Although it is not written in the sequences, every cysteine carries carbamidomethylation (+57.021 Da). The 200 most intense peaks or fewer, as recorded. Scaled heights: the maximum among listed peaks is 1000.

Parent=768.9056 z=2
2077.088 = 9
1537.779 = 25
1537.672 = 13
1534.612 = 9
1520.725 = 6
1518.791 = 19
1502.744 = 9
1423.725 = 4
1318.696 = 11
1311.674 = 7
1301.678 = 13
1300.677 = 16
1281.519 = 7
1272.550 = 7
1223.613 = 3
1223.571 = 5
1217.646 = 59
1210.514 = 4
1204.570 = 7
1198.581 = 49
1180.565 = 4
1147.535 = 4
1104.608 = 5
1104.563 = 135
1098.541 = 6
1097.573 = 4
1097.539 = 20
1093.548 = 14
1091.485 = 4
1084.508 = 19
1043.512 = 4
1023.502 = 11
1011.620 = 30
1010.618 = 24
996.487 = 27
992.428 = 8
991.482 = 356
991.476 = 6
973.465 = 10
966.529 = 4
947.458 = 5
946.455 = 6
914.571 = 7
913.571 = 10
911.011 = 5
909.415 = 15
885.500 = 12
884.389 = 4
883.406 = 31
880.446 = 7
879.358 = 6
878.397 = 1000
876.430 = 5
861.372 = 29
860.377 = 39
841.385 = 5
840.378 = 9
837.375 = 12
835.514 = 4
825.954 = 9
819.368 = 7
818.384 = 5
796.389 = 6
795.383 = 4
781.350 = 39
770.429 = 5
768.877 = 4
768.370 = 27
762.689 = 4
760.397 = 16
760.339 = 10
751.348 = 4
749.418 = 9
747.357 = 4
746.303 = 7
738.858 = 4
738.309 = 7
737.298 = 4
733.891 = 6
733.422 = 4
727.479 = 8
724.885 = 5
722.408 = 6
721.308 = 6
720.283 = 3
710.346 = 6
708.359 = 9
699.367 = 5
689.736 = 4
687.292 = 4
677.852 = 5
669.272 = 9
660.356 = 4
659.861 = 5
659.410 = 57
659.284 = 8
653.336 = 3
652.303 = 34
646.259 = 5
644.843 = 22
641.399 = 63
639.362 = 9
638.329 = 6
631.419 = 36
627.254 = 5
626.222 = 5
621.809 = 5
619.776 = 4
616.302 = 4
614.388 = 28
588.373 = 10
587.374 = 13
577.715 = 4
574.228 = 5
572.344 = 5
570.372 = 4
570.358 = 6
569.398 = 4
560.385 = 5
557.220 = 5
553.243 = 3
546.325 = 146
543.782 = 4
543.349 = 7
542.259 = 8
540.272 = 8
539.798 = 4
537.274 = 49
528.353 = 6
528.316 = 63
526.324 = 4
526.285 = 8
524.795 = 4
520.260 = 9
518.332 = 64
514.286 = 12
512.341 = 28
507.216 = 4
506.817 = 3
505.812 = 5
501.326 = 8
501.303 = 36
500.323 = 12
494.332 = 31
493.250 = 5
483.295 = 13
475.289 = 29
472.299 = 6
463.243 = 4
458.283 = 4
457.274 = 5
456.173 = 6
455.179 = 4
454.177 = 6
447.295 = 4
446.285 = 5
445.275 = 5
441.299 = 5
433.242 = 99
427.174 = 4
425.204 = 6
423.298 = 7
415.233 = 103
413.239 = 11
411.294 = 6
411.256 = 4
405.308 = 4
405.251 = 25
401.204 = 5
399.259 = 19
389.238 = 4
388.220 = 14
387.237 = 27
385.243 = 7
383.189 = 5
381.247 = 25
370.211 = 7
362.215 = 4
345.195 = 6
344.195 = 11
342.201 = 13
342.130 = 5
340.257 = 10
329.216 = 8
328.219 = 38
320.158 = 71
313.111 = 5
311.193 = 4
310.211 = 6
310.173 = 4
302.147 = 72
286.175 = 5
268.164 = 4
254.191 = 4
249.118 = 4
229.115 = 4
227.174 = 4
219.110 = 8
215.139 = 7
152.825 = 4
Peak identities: y7 878.397 | y8 991.482 | b5 546.325 | y9 1104.563 | b4-H2O 415.233 | b4 433.242 | b3-H2O 302.147 | b3 320.158 | a5 518.332 | b5-H2O 528.316 | b6-H2O 641.399 | y10 1217.646 | b6 659.410 | y4 537.274 | b11-NH3 1198.581 | y6 781.350 | y7-H2O 860.377 | internal TLL 328.219 | a6 631.419 | y5 652.303 | internal FTLL 475.289 | a4 405.251 | b10-NH3 1097.539 | p-NH3++ 760.397 | y11-H2O 1300.677 | y11-H2O iso1 1301.678 | b8 885.500 | y11 1318.696 | internal LLL 340.257 | y8-H2O 973.465 | b2 219.110 | internal TL 215.139 | internal TLL-H2O 310.211 | b10-NH3 iso1 1098.541 | internal PEDN 456.173 | internal PED 342.130 | internal PEDNT 557.220 | internal LL 227.174 | y9-H2O++ 543.782
Rank 1: AFTLLLPEDNTFR
Est. probability: 0.99
Modifications: none; Molecular formula: C71H109N17O21; Bond coverage: 8 of 12; Order not fixed by the main ion series: A1-F2, N10-R13

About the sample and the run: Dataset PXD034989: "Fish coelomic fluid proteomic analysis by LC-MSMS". Digest: trypsin. Acquisition was done on timsTOF Pro.